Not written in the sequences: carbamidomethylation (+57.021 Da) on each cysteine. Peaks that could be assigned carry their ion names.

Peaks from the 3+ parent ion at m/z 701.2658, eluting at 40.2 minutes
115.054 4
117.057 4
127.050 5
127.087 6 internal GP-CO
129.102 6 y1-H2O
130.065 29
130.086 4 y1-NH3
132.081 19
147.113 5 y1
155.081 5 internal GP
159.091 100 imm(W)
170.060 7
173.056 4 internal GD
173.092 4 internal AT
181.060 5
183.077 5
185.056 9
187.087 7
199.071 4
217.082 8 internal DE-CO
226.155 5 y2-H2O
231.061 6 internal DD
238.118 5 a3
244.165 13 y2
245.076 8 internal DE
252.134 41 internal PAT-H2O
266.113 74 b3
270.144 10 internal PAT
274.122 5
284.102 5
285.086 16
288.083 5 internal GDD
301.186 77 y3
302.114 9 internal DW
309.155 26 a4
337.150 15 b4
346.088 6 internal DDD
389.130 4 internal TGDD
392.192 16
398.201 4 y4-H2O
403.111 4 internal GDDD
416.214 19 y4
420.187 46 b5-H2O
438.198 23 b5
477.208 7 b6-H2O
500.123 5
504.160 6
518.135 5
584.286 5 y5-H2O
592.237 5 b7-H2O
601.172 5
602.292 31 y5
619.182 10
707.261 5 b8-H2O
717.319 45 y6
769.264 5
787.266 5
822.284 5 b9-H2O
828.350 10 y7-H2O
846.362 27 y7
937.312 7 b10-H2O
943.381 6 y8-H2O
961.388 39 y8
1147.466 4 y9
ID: (-17.03)-QGPATGDDDDWDEDWDGPK 99%
Modifications: cyclisation to pyroglutamate on the N-terminus
Theoretical neutral mass: 2100.7821 Da
Error: -3.1 ppm
Explained intensity: 80%
Bond coverage: 12 of 18
From protein: Sorting nexin-9 (SNX9, Q9Y5X1)
Neutral mass: 2100.776 Da

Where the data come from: Taxonomy: Homo sapiens. Fragmentation: HCD.